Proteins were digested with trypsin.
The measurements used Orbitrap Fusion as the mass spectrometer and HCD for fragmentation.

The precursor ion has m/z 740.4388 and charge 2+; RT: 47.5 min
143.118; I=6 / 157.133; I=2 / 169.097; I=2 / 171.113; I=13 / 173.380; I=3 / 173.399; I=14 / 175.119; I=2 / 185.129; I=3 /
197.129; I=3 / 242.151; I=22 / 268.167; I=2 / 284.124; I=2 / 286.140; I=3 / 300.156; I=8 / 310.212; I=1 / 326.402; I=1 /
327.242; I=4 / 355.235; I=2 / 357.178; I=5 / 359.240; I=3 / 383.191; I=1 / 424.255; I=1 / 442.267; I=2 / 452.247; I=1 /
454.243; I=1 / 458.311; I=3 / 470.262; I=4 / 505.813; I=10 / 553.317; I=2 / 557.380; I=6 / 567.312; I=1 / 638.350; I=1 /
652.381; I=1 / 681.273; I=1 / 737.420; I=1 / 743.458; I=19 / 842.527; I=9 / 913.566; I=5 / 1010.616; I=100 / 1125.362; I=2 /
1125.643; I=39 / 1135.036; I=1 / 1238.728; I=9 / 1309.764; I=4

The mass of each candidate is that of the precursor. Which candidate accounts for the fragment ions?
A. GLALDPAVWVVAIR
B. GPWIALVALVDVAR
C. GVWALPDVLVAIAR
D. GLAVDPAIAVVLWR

A, i.e. GLALDPAVWVVAIR. Matched b and y ions per candidate: 19 for A, 3 for B, 2 for C and 7 for D.

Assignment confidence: 99%
What each peak is:
m/z 1010.616: y9
m/z 1125.643: y10
m/z 242.151: b3
m/z 743.458: y6
m/z 171.113: b2
m/z 505.813: y9(2+)
m/z 842.527: y7
m/z 1238.728: y11
m/z 300.156: int. ALD
m/z 143.118: a2
m/z 557.380: y5
m/z 913.566: y8
m/z 1309.764: y12
m/z 470.262: b5
m/z 327.242: a4
m/z 458.311: y4
m/z 359.240: y3
m/z 185.129: int. LA
m/z 268.167: int. PAV
m/z 355.235: b4
m/z 169.097: int. PA
m/z 157.133: int. LA-CO
m/z 175.119: y1
m/z 553.317: int. PAVWV
m/z 442.267: a5
m/z 284.124: int. DPA
m/z 567.312: b6
m/z 737.420: b8
m/z 452.247: b5-H2O
m/z 454.243: int. PAVW
m/z 652.381: int. PAVWVV
m/z 638.350: b7
m/z 383.191: int. DPAV